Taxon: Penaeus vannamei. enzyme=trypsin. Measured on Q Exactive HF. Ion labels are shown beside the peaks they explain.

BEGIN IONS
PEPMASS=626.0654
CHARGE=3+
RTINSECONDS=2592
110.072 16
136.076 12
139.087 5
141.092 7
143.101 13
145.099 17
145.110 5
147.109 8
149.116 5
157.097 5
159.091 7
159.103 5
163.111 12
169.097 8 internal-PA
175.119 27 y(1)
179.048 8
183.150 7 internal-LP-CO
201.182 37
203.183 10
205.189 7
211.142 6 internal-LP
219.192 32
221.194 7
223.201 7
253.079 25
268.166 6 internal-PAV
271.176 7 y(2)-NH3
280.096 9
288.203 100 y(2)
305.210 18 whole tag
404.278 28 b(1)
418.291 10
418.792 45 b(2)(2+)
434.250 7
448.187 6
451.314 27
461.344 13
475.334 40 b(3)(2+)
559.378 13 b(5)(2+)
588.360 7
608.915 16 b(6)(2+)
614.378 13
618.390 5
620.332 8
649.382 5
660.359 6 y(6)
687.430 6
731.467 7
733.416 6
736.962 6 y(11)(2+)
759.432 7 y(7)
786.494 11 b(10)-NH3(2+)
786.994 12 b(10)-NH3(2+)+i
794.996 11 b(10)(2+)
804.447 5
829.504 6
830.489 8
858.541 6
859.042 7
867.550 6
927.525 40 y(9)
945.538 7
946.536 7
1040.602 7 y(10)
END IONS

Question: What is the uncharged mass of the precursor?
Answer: Applying (m/z − 1.00728) × 3 yields 1875.174 Da.

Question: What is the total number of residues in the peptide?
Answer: The peptide is 12 residues long.

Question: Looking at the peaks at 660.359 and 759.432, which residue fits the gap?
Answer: gap=99.073; residue=valine (V); residue mass=99.068

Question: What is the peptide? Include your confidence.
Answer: [+304.2054]-VK[+304.2054]LPAVVSADLR
Match confidence: 0.99
Other contenders: none in contention

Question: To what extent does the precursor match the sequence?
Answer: Theory gives m/z 626.0662; the error is then -1.2 ppm.

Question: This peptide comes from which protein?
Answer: Electron transfer flavoprotein subunit beta (C7M84_007743, A0A3R7R0B0), residues 174 to 185.